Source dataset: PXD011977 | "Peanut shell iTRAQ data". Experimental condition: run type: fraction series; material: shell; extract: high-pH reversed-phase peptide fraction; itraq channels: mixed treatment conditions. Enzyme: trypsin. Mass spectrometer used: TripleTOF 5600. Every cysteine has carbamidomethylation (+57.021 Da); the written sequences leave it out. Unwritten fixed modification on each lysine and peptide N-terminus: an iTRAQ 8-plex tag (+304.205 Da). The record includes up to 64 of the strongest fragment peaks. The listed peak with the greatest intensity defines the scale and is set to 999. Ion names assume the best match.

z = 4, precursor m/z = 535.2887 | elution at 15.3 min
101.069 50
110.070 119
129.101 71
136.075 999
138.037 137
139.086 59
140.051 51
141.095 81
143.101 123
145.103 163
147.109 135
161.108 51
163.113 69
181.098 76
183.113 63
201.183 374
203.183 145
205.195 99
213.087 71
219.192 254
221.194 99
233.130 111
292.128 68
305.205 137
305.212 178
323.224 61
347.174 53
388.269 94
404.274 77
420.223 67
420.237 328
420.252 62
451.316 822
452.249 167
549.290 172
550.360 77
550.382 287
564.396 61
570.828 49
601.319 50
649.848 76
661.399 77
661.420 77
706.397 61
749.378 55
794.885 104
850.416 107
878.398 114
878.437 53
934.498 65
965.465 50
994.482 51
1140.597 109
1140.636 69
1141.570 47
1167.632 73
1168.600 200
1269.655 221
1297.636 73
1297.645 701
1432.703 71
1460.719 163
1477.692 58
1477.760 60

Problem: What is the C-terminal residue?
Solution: The residue is lysine (K).

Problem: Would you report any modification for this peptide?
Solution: Nope.

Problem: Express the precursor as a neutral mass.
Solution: By the relation M = (m/z − 1.00728) × 4, M is 2137.126 Da.

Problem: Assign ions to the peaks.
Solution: {"451.316": "y(1) +K", "550.382": "y(2) +V", "420.237": "b(1) +D", "934.498": "b(6)", "549.290": "b(7)²⁺ +Y", "1168.600": "b(8) +A", "1297.645": "b(9) +E", "1460.719": "b(10) +Y", "794.885": "b(11)²⁺ +Q", "661.420": "y(3)-NH3", "1269.655": "a(9)", "1432.703": "a(10)", "292.128": "YQ internal", "101.069": "immonium Q", "136.075": "immonium Y", "305.212": "tag ion"}

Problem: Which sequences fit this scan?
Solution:
  DFRPGGYAEYQVK | high

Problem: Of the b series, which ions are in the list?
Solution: b1, b6, b7, b8, b9, b10 and b11.

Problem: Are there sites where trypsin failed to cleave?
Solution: None present.

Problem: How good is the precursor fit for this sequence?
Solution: m/z (calc) = 535.2927; error = -7.5 ppm.

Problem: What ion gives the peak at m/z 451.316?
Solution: That peak, m/z 451.316, is y(1): the last residue (K), charge 1+.